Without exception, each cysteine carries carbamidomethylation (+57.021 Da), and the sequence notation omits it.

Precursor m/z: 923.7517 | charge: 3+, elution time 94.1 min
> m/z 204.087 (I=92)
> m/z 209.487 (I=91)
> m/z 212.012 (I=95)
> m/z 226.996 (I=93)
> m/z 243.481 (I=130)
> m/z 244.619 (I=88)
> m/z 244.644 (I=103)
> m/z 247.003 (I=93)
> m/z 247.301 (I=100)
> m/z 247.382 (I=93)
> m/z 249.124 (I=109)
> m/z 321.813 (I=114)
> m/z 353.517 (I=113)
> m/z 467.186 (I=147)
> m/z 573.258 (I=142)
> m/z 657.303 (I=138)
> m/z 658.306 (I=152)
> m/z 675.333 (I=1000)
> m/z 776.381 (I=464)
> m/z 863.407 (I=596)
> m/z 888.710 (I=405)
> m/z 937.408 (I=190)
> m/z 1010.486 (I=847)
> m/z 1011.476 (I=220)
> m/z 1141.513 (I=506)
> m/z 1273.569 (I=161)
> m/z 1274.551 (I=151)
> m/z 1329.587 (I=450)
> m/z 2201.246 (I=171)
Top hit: SSASSTFTSVPSMGIGMMFSTPTDNTK (confidence 0.60); else something else (confidence 0.40)
Observed mass: 2768.233 Da
Interpreted peaks: TF internal 249.124, y6-NH3 658.306, y6 675.333, y7 776.381, y8 863.407, y9 1010.486, y10 1141.513, y12 1329.587

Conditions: Organism of origin: Homo sapiens. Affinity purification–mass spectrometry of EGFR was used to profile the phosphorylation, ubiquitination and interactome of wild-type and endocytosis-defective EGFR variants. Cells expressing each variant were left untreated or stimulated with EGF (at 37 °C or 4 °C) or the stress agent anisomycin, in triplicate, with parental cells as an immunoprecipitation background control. The sample: material: cells; genotype: EGFR S1039A; extract: EGFR immunoprecipitate; method: AP-MS, Q Exactive. Cleaved with trypsin. How were the ions fragmented? By HCD.